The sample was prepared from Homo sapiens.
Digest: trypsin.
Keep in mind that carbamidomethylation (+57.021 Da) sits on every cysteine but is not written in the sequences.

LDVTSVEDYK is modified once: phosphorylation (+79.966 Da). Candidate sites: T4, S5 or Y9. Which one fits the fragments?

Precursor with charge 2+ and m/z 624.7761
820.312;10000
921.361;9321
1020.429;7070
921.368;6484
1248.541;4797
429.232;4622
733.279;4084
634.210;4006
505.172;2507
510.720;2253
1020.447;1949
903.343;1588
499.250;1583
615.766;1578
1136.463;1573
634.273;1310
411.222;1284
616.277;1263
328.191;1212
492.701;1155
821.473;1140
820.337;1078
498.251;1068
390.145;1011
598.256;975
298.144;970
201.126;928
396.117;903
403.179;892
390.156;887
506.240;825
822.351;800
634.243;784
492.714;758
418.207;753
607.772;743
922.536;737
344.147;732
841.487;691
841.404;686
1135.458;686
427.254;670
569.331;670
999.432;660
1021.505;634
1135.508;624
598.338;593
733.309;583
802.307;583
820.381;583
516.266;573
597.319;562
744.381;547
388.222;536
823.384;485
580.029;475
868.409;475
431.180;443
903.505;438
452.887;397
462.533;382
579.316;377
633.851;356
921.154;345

Modification at Y9 explains y3 at 505.172, y4 at 634.210 and y5 at 733.279; modification at S5 does not. b4 at 429.232, y5 at 733.279 and y6 at 820.312 will fit Y9 but will not fit T4. Site = Y9; peptide = LDVTSVEDY(+79.97)K.

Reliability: 0.99
Peaks accounted for: {"390.145": "y2", "505.172": "y3", "634.210": "y4", "733.279": "y5", "820.312": "y6", "921.361": "y7", "1020.429": "y8", "510.720": "y8^2", "1135.458": "y9", "328.191": "b3", "429.232": "b4", "516.266": "b5", "744.381": "b7", "802.307": "y6-18", "903.343": "y7-18", "411.222": "b4-18", "498.251": "b5-18", "597.319": "b6-18", "841.404": "b8-18", "201.126": "a2", "615.766": "parent-18^2", "1248.541": "parent", "344.147": "int. VED", "403.179": "int. DVTS", "431.180": "int. SVED"}